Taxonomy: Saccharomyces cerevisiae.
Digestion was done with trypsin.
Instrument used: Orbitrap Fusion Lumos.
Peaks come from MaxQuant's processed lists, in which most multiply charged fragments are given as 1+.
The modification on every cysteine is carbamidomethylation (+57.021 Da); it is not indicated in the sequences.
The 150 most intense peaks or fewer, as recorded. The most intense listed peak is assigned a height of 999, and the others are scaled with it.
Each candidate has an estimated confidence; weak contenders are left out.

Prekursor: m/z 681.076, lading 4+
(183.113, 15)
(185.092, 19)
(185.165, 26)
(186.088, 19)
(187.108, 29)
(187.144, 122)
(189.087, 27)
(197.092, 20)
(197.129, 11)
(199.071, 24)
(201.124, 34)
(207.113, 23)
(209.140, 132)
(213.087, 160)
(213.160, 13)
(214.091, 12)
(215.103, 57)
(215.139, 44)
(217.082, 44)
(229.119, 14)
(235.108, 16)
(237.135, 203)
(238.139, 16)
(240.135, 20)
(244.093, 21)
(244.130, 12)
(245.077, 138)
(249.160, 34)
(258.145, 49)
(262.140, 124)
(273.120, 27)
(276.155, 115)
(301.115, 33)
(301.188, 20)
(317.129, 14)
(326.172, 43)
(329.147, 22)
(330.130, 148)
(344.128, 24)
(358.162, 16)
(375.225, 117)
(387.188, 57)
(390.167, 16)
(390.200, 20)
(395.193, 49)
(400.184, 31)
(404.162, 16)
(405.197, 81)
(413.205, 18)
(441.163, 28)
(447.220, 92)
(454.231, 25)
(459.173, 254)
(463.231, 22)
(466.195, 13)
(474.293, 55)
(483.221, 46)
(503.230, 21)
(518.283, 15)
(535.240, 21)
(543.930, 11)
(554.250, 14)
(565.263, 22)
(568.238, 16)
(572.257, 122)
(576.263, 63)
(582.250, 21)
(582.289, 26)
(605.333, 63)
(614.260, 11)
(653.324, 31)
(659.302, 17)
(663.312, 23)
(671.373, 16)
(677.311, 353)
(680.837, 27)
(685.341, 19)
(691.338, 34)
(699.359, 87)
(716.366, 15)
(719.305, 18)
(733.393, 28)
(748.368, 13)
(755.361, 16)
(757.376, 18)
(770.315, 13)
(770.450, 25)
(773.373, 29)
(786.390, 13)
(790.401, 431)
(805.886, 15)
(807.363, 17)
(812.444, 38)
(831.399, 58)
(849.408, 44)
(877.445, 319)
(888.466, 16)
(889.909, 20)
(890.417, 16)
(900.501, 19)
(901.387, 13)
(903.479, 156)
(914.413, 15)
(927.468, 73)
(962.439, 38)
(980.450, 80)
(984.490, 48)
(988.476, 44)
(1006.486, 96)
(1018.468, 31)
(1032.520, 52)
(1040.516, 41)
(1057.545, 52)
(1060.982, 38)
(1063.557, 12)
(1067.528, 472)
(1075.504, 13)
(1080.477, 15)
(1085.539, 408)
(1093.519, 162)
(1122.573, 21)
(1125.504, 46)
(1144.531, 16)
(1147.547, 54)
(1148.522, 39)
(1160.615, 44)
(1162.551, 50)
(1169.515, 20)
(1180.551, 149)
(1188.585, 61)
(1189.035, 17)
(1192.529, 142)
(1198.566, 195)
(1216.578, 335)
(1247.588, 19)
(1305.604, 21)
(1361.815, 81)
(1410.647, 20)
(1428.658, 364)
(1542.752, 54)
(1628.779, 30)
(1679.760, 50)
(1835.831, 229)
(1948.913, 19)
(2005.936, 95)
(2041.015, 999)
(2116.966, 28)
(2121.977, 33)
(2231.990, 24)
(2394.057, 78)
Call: HVPLHDLDGTMPDLSSESGQMVIDK - 0.99
Calculated monoisotopic mass: 2720.2786 Da | Explained intensity: 45% | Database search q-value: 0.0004 | Stretches of unproven order: H1-V2, P3-D6, P12-D13, S18-G19, D24-K25
Interpreted peaks:
- b10-H2O+, 1067.528
- b10+, 1085.539
- b13+, 1428.658
- b11+, 1216.578
- y8+, 877.445
- b2+, 237.135
- b11-H2O+, 1198.566
- y10+, 1093.519
- internal-PD, 213.087
- y11+, 1180.551
- a2+, 209.140
- y2+, 262.140
- y3+, 375.225
- y9+, 1006.486
- b6+, 699.359
- b8+, 927.468
- y5+, 605.333
- a11+, 1188.585
- internal-LDGT, 387.188
- y4+, 474.293
- a10+, 1057.545
- y11-H2O+, 1162.551
- b9+, 984.490
- internal-SE, 217.082
- b16-H2O++, 849.408
- y9-H2O+, 988.476
- internal-PDL, 326.172
- y20-NH3++, 1060.982
- b7+, 812.444
- internal-PLHDLD, 691.338
- internal-LS, 201.124
- b15+, 1628.779
- y6+, 733.393
- b20+, 2116.966
- internal-SGQ, 273.120
- internal-SE-CO, 189.087
- internal-VI-CO, 185.165
- internal-SE-H2O, 199.071
- internal-MPD, 344.128
- internal-PLHD, 463.231
- b13-H2O+, 1410.647
- internal-PD-CO, 185.092
- internal-GQ, 186.088
- internal-PDLS, 413.205
- internal-SGQM, 404.162
- b2+ isotope, 238.139
- y6-NH3+, 716.366
- b15-H2O++, 805.886
- internal-LS-H2O, 183.113
- internal-GQM, 317.129
- internal-DL, 229.119
- internal-VI, 213.160
- y10-H2O+, 1075.504
- internal-PD isotope, 214.091
- y2-H2O+, 244.130
- internal-VP, 197.129